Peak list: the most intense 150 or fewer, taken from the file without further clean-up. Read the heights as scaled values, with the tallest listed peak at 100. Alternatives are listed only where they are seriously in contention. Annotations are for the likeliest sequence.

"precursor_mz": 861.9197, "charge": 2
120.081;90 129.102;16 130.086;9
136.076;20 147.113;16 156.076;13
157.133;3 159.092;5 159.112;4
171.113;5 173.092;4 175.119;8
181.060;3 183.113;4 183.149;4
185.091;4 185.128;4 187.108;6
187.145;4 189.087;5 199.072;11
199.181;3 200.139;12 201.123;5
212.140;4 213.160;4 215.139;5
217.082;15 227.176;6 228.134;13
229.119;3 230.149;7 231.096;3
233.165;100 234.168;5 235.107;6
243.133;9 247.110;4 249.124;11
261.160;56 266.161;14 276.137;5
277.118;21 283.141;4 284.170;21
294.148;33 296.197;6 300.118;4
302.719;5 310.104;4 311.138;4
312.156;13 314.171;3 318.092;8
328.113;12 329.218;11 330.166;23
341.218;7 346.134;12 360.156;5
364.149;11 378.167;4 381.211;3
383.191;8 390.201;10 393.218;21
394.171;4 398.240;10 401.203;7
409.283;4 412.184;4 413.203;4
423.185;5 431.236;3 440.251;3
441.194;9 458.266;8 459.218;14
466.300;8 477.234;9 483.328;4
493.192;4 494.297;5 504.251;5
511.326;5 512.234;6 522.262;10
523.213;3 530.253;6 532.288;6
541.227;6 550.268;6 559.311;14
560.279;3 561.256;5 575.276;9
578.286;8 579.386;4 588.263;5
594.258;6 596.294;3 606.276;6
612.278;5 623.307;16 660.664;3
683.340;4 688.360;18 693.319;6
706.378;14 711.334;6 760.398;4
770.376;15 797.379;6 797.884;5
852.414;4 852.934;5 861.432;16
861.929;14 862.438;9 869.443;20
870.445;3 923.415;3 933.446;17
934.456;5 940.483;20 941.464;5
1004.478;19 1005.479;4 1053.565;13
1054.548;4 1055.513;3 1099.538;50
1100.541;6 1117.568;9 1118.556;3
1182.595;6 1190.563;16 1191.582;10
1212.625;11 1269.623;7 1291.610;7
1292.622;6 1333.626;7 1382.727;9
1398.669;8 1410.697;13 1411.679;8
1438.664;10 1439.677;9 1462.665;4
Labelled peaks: F immonium 120.08, y1-H2O 129.10, y1-NH3 130.09, Y immonium 136.08, y1 147.11, int LA-CO 157.13, int LA 185.13, int ES-CO 189.09, int ES-H2O 199.07, int EV-CO 201.12, int EL-CO 215.14, int ES 217.08, int EV 229.12, y2-CH4SO 230.15, int TE 231.10, a2 233.17, a2 isotope 234.17, int AY 235.11, int EL 243.13, int VM[Oxidation] 247.11, int FT 249.12, b2 261.16, y2-H2O 276.14, y2-NH3 277.12, y2 294.15, int YF 311.14, int SEL-H2O 312.16, int ELA 314.17, y3-CH4SO 329.22, int SEL 330.17, int FTE-H2O 360.16, int FES 364.15, int FTE 378.17, b3 390.20, y3 393.22, int SELA 401.20, int YFT 412.18, b4-H2O 459.22, b4 477.23, int FESE 493.19, y4-H2O 504.25, y4 522.26, int YFTE 541.23, y5-CH4SO 559.31, a5 578.29, b5-H2O 588.26, b5 606.28, y5 623.31, y6-CH4SO 706.38, y6 770.38, y7-CH4SO 869.44, y7-CH4SO isotope 870.45, y7 933.45, y7 isotope 934.46, y8-CH4SO 940.48, y8 1004.48, y8 isotope 1005.48, y9-CH4SO 1053.57, y9-H2O 1099.54, y9-H2O isotope 1100.54, y9 1117.57, y11 1333.63, b12-H2O 1411.68, y12 1462.67
Putative IDs:
1. LFESELAYFTEVM[Oxidation]K (99%)
Mods: oxidation on M13 | Monoisotopic mass: 1721.8222 Da | Mass error: +1.5 ppm | Share of listed intensity explained: 61% | Bond coverage: 12 of 13 | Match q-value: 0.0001 | Source protein: Ribonuclease T2 protein rnst-2 (rnst-2, O61887) | Protein positions: 127-140 | Precursor neutral mass: 1721.825 Da | Order taken from the database: L1-F2

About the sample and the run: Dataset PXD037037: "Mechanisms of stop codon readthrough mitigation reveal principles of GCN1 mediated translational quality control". Organisms in this study: Caenorhabditis elegans and Homo sapiens. The proteins had been digested by trypsin. How were the spectra acquired? On Q Exactive HF, using HCD.